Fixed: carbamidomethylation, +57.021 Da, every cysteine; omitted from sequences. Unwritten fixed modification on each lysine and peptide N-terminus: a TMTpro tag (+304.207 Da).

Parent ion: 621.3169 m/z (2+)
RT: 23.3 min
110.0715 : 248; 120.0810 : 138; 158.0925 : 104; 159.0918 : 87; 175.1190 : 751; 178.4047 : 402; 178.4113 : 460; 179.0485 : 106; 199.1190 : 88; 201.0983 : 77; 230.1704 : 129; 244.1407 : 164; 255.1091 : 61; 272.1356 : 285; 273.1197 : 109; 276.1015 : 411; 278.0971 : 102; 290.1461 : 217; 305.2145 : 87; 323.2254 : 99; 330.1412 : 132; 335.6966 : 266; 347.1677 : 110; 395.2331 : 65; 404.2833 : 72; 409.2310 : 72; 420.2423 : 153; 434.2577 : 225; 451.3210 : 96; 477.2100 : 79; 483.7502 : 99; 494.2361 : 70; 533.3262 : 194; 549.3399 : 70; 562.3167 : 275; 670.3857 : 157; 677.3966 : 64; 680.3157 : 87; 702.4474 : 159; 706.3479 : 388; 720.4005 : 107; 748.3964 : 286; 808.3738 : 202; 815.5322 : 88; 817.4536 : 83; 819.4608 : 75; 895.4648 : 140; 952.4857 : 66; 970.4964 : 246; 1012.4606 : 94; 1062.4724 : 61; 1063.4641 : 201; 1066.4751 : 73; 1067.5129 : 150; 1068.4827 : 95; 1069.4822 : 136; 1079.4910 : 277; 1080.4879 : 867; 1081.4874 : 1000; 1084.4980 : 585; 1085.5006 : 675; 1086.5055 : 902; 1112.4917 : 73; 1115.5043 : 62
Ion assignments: 175.1190 y1; 290.1461 y2; 347.1677 y3; 494.2361 y4; 680.3157 y5; 808.3738 y6; 434.2577 b1; 562.3167 b2; 748.3964 b3; 895.4648 b4; 952.4857 b5; 1067.5129 b6; 158.0925 y1-NH3; 272.1356 y2-H2O; 273.1197 y2-NH3; 330.1412 y3-NH3; 477.2100 y4-NH3; 720.4005 a3; 120.0810 immonium F; 159.0918 immonium W; 305.2145 whole tag
Assignment: EQWFGN[Deamidated]R 0.99
Theoretical neutral mass: 1240.6161 Da
Error: +2.5 ppm
Share of listed intensity explained: 27%
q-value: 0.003
Protein: CD44 antigen (CD44, P16070)
Protein's organism: Homo sapiens
Measured neutral mass: 1240.619 Da
Order not fixed by the main ion series: none

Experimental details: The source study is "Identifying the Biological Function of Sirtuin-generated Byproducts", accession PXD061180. Origin (species): Homo sapiens. Sample details: strain: HCT116; material: cell lysate; extract: soluble fraction after 48-58 °C heat gradient; multiplexed treatments: water control, O-acetyl-ADP-ribose, ADP-ribose, nicotinamide, NAD, AMP (1 mM each). Proteins were cut into peptides with trypsin. Fragmentation by HCD; spectra measured on Orbitrap Fusion Lumos.